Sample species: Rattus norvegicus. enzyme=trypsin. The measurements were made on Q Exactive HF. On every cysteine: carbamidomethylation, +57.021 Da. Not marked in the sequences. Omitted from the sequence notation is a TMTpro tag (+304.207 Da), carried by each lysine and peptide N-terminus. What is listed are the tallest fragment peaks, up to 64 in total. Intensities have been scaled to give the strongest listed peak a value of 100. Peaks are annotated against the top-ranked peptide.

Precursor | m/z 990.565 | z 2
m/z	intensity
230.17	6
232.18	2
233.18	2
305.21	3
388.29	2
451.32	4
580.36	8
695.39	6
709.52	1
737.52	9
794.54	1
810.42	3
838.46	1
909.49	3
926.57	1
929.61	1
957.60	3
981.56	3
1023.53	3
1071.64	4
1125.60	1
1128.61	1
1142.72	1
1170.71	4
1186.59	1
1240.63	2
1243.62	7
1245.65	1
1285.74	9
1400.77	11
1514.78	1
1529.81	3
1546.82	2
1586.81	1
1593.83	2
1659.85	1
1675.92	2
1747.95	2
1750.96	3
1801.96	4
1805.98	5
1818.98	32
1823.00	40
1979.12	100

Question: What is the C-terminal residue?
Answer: Lysine [K].

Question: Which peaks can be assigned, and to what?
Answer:
305.21: intact tag
451.32: y(1)+
580.36: y(2)+
695.39: y(3)+
709.52: a(1)+
737.52: b(1)+
794.54: b(2)+
810.42: y(4)+
909.49: y(5)+
929.61: a(3)+
957.60: b(3)+
981.56: precursor-H2O++
1023.53: y(6)+
1071.64: b(4)+
1142.72: a(5)+
1170.71: b(5)+
1186.59: y(7)+
1243.62: y(8)+
1285.74: b(6)+
1400.77: b(7)+
1529.81: b(8)+

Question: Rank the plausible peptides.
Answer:
  KGYNVN(deam)DEK - 99%

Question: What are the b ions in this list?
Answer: b1, b2, b3, b4, b5, b6, b7 and b8.

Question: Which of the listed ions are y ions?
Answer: y1, y2, y3, y4, y5, y6, y7 and y8.

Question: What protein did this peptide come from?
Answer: Brain acid soluble protein 1 (Basp1, Q05175), residues 10 to 18.